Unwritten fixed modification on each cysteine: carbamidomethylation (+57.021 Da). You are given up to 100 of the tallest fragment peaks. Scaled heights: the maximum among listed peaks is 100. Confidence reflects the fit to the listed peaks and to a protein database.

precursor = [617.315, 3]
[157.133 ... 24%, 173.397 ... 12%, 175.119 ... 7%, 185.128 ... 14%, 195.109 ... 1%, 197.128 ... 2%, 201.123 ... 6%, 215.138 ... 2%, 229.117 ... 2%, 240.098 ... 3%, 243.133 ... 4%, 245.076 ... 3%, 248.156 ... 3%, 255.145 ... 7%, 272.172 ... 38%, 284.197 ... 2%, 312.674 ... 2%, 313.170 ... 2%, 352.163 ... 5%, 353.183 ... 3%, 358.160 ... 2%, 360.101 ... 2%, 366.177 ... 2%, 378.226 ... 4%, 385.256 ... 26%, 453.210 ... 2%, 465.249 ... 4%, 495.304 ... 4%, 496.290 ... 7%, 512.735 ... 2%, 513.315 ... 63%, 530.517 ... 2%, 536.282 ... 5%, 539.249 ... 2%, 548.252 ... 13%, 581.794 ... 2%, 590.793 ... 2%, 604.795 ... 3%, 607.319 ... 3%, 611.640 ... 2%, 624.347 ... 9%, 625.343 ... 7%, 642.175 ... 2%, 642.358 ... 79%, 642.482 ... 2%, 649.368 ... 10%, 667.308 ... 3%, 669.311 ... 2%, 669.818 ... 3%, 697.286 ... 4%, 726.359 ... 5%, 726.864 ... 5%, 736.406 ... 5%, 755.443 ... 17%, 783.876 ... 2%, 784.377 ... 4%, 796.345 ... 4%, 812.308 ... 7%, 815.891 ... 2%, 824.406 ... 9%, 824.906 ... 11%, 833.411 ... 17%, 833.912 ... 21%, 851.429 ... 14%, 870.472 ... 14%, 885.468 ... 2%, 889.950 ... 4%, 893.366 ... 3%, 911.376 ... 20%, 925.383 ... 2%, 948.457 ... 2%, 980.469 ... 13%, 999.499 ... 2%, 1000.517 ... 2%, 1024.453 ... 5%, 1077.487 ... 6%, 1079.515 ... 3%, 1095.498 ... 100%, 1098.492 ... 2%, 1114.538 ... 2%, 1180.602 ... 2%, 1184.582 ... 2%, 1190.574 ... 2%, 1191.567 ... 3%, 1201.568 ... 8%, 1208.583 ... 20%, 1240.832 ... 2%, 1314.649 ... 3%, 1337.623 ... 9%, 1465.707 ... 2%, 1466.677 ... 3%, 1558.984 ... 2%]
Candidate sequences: {"ALVDHLSDEDLQ(+0.98)QLPR": "99%"}
Mods: deamidation on Q12 | Molecular formula: C79H128N22O29 | Calculated monoisotopic mass: 1848.9218 Da | Intensity explained: 83% | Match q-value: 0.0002 | Protein's organism: Ferrimicrobium acidiphilum | Stretches of unproven order: none
Peak identities: 175.119 is y(1); 272.172 is y(2); 385.256 is y(3); 513.315 is y(4); 642.358 is y(5); 755.443 is y(6); 378.226 is y(6)++; 870.472 is y(7); 999.499 is y(8); 1114.538 is y(9); 1201.568 is y(10); 1314.649 is y(11); 726.359 is y(12)++; 783.876 is y(13)++; 833.411 is y(14)++; 889.950 is y(15)++; 185.128 is b(2); 284.197 is b(3); 536.282 is b(5); 649.368 is b(6); 736.406 is b(7); 851.429 is b(8); 980.469 is b(9); 1095.498 is b(10); 548.252 is b(10)++; 1208.583 is b(11); 604.795 is b(11)++; 1337.623 is b(12); 669.311 is b(12)++; 255.145 is y(2)-NH3; 495.304 is y(4)-H2O; 496.290 is y(4)-NH3; 313.170 is y(5)-NH3++; 824.406 is y(14)-H2O++; 824.906 is y(14)-NH3++; 1077.487 is b(10)-H2O; 539.249 is b(10)-H2O++; 1190.574 is b(11)-H2O; 157.133 is a(2); 611.640 is p-NH3+++; 201.123 is int. LS; 215.138 is int. LQ(+0.98)-CO; 229.117 is int. DL; 243.133 is int. LQ(+0.98); 245.076 is int. DE; 352.163 is int. VDH; 358.160 is int. EDL; 366.177 is int. DHL; 453.210 is int. DHLS; 465.249 is int. LVDH; 669.818 is b(12)++ M+1; 726.864 is y(12)++ M+1; 833.912 is y(14)++ M+1; 1191.567 is b(11)-H2O M+1

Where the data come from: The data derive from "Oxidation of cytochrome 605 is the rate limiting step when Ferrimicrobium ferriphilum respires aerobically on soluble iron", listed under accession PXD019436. Sampled organism(s): Ferrimicrobium acidiphilum DSM 19497. The sample: run type: fraction series; strain: DSM 19497; material: cells; fraction: basic reverse phase fraction 06. Proteins were cut into peptides with trypsin. Acquired on Orbitrap Fusion with HCD.